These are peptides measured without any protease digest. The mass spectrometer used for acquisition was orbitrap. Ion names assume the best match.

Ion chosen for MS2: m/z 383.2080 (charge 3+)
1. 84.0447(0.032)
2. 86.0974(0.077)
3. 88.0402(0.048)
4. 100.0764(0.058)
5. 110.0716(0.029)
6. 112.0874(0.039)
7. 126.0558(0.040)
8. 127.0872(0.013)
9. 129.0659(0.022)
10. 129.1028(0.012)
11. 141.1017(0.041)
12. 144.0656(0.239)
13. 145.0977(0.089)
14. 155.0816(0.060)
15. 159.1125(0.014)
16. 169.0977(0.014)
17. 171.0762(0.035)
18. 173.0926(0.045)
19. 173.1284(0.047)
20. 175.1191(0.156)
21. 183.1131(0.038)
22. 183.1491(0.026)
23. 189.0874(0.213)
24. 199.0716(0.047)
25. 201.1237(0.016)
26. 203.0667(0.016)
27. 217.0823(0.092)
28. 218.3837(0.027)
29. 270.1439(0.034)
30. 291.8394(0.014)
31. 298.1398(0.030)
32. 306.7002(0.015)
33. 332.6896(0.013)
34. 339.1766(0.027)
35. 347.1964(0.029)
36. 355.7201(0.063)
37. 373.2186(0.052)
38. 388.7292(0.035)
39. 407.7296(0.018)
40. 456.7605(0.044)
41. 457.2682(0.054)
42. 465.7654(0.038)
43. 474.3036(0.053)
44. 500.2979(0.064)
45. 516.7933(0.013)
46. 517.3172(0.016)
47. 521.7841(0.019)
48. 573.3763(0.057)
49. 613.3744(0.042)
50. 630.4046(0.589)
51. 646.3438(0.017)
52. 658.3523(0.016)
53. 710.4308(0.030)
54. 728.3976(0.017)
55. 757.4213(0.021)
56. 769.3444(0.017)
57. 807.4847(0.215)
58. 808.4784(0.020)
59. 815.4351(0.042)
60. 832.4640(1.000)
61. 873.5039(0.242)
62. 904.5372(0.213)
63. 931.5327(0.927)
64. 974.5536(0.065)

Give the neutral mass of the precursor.
A neutral mass of 1146.602 Da follows from (m/z − 1.00728) × 3.

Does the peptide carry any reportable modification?
Modifications to report: none.

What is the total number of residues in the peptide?
10 residues long.

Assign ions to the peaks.
175.1191 is y1 +R | 517.3172 is y4 +SVR | 630.4046 is y5 +L | 373.2186 is y6^2 +D | 832.4640 is y7 +S | 931.5327 is y8 +V | 516.7933 is y9^2 +T | 217.0823 is b2 +DT | 500.2979 is y4-NH3 | 613.3744 is y5-NH3 | 306.7002 is y5-H2O^2 | 815.4351 is y7-NH3 | 407.7296 is y7-H2O^2 | 457.2682 is y8-H2O^2 | 199.0716 is b2-H2O | 298.1398 is b3-H2O | 88.0402 is a1 | 189.0874 is a2 | 173.1284 is TV-CO internal | 183.1131 is TV-H2O internal | 201.1237 is TV internal | 203.0667 is SD internal | 86.0974 is immonium L/I | 112.0874 is immonium R-NH3

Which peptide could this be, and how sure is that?
1. DTVSDLSVRR [99%]

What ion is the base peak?
m/z 832.4640 = y7; the last 7 residues (SDLSVRR), charge 1+.

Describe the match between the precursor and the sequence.
The deviation from the calculated m/z of 383.2070 is +2.5 ppm.

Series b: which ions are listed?
b2.